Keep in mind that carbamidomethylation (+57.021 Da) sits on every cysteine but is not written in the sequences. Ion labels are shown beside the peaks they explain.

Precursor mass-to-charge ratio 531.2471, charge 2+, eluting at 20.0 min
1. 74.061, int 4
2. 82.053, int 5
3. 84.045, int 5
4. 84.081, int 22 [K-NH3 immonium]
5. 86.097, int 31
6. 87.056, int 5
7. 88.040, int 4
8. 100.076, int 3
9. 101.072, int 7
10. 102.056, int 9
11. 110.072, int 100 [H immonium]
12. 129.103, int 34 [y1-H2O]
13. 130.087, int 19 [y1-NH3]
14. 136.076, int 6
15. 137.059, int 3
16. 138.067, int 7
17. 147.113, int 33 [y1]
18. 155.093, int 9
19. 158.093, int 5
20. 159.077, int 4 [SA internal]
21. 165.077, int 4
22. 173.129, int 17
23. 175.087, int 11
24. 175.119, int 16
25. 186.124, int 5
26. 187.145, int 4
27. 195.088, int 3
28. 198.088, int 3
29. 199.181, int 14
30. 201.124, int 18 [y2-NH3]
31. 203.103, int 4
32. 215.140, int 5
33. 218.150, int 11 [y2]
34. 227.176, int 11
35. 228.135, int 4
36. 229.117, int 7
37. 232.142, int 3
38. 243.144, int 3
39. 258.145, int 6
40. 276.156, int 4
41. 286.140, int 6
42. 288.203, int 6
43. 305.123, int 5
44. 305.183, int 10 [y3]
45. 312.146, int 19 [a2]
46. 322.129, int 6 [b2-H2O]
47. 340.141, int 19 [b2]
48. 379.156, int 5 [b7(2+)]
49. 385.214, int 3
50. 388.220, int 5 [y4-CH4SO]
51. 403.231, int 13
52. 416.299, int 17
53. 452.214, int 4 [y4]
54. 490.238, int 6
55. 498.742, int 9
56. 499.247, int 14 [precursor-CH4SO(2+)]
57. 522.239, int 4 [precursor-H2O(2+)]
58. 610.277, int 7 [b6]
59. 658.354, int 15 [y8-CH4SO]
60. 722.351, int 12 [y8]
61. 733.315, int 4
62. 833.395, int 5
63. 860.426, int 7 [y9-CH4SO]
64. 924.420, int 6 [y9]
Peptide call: HW[+15.9949]GGGVM[+15.9949]SAK 0.90
Matched intensity: 55%
Cleavages seen: 6 of 9
Protein: Large ribosomal subunit protein eL8 (rpl-7A, Q966C6)
Protein positions: 237-246
Organism: Caenorhabditis elegans
Precursor neutral mass: 1060.480 Da

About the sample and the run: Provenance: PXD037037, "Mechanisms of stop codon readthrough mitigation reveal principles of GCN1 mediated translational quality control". The study covers Caenorhabditis elegans and Homo sapiens. Proteins were cut into peptides with trypsin. The mass spectrometer used was Q Exactive HF, with HCD as the fragmentation method.